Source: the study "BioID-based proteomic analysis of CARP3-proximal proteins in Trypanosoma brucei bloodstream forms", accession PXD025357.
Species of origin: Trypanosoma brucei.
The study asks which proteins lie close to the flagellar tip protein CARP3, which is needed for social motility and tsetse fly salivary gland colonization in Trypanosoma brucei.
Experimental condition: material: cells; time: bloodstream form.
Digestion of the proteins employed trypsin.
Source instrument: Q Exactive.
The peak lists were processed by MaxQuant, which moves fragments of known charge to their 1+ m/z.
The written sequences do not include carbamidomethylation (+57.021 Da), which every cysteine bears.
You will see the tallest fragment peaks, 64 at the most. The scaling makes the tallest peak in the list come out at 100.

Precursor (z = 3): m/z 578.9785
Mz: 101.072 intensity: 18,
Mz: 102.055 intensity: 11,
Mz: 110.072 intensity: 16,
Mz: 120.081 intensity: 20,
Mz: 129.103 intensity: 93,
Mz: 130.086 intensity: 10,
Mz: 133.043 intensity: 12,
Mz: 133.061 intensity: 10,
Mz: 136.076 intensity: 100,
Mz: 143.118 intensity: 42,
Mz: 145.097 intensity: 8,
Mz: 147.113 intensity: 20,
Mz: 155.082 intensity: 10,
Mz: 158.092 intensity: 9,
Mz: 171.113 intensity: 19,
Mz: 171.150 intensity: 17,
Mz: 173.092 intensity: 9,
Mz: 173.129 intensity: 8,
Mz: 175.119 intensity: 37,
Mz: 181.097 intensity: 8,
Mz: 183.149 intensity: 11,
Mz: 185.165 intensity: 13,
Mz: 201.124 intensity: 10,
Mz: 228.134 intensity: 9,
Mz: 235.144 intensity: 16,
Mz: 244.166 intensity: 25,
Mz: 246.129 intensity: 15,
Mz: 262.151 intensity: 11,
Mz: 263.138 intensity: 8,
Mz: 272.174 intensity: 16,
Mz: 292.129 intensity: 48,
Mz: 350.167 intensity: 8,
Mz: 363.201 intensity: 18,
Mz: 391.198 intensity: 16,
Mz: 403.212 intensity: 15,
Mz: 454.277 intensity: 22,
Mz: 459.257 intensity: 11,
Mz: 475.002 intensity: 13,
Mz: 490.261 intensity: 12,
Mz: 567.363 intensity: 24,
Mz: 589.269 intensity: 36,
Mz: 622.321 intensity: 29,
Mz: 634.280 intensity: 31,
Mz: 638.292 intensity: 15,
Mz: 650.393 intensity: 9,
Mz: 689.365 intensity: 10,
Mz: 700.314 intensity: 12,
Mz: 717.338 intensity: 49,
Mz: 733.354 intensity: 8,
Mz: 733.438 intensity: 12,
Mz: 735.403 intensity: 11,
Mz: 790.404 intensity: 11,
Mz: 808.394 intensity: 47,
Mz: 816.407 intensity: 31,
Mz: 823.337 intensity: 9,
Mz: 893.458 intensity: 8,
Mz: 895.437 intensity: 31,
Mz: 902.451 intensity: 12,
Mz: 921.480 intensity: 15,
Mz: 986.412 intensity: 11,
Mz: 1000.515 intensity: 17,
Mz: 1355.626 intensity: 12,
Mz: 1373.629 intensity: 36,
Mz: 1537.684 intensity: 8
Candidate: RVPTITTACLYGGTPK (high, 99%)
Elemental formula: C76H127N21O23S
Theoretical neutral mass: 1733.9134 Da
Precursor error: +0.1 ppm
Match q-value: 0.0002
Species: Trypanosoma brucei
Residues whose order the peaks leave open: R1-T4, T6-A8, G12-T14
Fragment ions:
- y1, 147.113
- y2, 244.166
- y5, 459.257
- y6, 622.321
- y7, 735.403
- y8, 895.437
- b4, 454.277
- b5, 567.363
- y1-H2O, 129.103
- y1-NH3, 130.086
- b2-NH3^2, 120.081
- b6-H2O, 650.393
- int LYGG, 391.198
- imm(C(cam)), 133.043
- imm(Y), 136.076